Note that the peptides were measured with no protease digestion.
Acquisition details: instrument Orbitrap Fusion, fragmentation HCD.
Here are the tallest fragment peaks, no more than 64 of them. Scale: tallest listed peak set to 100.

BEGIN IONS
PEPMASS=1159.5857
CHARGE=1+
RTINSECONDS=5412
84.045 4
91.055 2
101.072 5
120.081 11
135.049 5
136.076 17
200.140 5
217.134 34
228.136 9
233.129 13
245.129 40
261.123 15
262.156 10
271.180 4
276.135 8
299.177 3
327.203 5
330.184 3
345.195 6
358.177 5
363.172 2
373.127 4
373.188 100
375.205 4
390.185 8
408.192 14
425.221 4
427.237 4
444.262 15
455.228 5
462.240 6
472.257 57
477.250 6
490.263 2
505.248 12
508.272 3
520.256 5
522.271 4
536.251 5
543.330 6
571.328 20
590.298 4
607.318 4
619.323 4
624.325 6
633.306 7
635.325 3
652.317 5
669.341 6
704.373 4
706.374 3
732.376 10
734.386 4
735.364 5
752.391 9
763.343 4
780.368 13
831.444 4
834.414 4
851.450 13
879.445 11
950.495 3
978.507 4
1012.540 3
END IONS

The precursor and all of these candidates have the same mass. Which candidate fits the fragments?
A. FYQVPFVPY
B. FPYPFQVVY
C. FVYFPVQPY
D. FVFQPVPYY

Chosen: B (FPYPFQVVY).

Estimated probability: 99%
Assignments: 84.045 = Q-NH3 immonium | 101.072 = Q immonium | 120.081 = F immonium | 136.076 = Y immonium | 217.134 = a2+ | 245.129 = b2+ | 327.203 = internal QVV | 358.177 = internal PYP | 373.188 = internal PFQ | 375.205 = internal FQV | 408.192 = b3+ | 472.257 = internal PFQV | 477.250 = a4+ | 490.263 = y4-H2O+ | 505.248 = b4+ | 508.272 = y4+ | 536.251 = internal YPFQ | 571.328 = internal PFQVV | 633.306 = internal PYPFQ | 652.317 = b5+ | 732.376 = internal PYPFQV | 735.364 = y6-NH3+ | 752.391 = y6+ | 763.343 = b6-NH3+ | 780.368 = b6+ | 851.450 = a7+ | 879.445 = b7+ | 978.507 = b8+